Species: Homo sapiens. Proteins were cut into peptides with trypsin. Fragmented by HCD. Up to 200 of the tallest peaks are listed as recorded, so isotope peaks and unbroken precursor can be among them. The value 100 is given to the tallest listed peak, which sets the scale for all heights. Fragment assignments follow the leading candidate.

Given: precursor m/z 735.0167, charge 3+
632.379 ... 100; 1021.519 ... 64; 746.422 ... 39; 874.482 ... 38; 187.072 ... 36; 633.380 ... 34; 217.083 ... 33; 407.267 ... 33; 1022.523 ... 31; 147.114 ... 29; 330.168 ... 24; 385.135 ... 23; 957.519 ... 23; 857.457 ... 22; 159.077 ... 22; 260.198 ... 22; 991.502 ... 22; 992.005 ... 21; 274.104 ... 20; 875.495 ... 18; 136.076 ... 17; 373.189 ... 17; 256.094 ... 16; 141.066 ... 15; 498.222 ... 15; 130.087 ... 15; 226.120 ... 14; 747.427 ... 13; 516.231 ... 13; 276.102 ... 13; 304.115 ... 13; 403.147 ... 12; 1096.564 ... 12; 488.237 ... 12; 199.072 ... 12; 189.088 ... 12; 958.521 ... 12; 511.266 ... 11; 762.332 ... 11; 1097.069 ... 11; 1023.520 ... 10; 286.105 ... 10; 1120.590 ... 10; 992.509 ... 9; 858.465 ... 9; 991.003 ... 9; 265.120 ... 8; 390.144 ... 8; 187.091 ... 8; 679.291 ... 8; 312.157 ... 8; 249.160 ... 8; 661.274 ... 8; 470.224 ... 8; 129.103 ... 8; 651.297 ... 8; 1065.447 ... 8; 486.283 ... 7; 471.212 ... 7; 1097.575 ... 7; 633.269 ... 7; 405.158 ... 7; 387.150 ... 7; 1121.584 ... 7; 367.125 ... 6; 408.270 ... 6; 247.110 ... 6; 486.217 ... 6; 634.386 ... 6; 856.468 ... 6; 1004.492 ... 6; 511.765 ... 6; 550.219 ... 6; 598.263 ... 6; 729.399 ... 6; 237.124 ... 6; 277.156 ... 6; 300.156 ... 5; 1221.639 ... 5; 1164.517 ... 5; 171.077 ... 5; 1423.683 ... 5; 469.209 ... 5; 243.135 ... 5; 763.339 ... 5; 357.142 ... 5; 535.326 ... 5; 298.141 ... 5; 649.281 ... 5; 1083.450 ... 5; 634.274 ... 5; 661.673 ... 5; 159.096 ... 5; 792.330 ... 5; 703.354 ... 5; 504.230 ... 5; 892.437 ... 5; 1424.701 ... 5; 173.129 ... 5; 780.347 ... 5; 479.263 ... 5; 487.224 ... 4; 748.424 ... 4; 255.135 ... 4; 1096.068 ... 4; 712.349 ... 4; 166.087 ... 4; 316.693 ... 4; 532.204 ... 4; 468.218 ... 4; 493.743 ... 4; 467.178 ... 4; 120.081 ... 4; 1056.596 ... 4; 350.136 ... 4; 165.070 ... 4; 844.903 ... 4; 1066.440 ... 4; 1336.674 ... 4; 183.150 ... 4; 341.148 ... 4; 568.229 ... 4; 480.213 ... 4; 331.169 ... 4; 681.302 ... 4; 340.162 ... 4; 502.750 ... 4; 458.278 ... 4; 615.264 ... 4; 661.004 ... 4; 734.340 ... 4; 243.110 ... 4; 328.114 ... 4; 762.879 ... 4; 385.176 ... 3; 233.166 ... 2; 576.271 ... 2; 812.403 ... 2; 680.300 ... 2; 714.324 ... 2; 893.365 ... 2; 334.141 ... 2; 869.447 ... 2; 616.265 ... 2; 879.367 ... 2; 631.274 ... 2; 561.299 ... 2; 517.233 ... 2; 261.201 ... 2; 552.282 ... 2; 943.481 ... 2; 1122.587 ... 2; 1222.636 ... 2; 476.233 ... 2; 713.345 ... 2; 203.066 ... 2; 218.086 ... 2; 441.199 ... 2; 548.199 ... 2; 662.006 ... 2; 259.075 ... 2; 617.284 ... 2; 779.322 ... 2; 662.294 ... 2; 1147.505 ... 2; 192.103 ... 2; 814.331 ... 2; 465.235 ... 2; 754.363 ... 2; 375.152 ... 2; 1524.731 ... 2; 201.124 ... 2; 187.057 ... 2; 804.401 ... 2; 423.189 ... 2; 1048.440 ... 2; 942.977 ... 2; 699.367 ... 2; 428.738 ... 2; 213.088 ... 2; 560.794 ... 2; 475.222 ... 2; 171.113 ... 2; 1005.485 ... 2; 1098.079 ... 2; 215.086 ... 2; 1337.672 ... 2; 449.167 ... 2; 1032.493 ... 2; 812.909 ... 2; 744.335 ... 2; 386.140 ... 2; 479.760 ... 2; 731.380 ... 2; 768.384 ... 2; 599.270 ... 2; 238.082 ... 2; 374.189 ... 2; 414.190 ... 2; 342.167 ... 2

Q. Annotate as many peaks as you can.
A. imm F 120.081, y1-H2O 129.103, y1-NH3 130.087, imm Y 136.076, y1 147.114, a2 159.077, internal TS-H2O 171.077, internal TV-CO 173.129, b2 187.072, internal TS 189.088, internal ES-H2O 199.072, internal TV 201.124, internal SD 203.066, internal ES 217.083, internal ES M+1 218.086, internal PQ 226.120, internal YT-CO 237.124, internal QN 243.110, internal EL 243.135, internal VM[Oxidation] 247.110, internal LY-CO 249.160, b3-H2O 256.094, y2 260.198, y2 M+1 261.201, internal YT 265.120, b3 274.104, internal M[Oxidation]Q 276.102, internal LY 277.156, internal TSD-H2O 286.105, internal TSD 304.115, internal SEL-H2O 312.157, y5++ 316.693, internal SEL 330.168, internal SEL M+1 331.169, internal QNP 340.162, internal PQF 373.189, internal PQF M+1 374.189, a4 375.152, b4-H2O 385.135, b4-H2O M+1 386.140, internal M[Oxidation]QN 390.144, b4 403.147, y3 407.267, y3 M+1 408.270, internal LYTS 465.235, internal YTSD 467.178, internal QNPQ 468.218, y8-CH4SO++ 479.263, y8-CH4SO++ M+1 479.760, a5 488.237, b5-H2O 498.222, y8-NH3++ 502.750, y8++ 511.266, y8++ M+1 511.765, b5 516.231, b5 M+1 517.233, y4 535.326, y9-NH3++ 552.282, y9++ 560.794, y9++ M+1 561.299, y5 632.379, y5 M+1 633.380, y5 M+2 634.386, a6 651.297, b6 679.291, b6 M+1 680.300, y12++ 712.349, y6-NH3 729.399, y6 746.422, y6 M+1 747.427, y6 M+2 748.424, y13-NH3++ 754.363, b7-H2O 762.332, y13++ 762.879, b7-H2O M+1 763.339, b7 780.347, y7-NH3 857.457, y7-NH3 M+1 858.465, y7 874.482, y15-NH3++ 892.437, y8-CH4SO 957.519, y8-CH4SO M+1 958.521, y8-NH3 1004.492, y8 1021.519, y8 M+1 1022.523, y8 M+2 1023.520, b10-H2O 1065.447, b10 1083.450, y9 1120.590, y9 M+1 1121.584, y9 M+2 1122.587, b11-H2O 1164.517, y10 1221.639, y10 M+1 1222.636, y11 1336.674, y11 M+1 1337.672, y12 1423.683, y13 1524.731

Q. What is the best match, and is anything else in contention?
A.
1) GESELYTSDTVM[Oxidation]QNPQFIK [99%]

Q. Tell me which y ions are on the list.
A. y1, y2, y3, y4, y5, y6, y7, y8, y9, y10, y11, y12 and y13.

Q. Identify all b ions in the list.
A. b2, b3, b4, b5, b6, b7 and b10.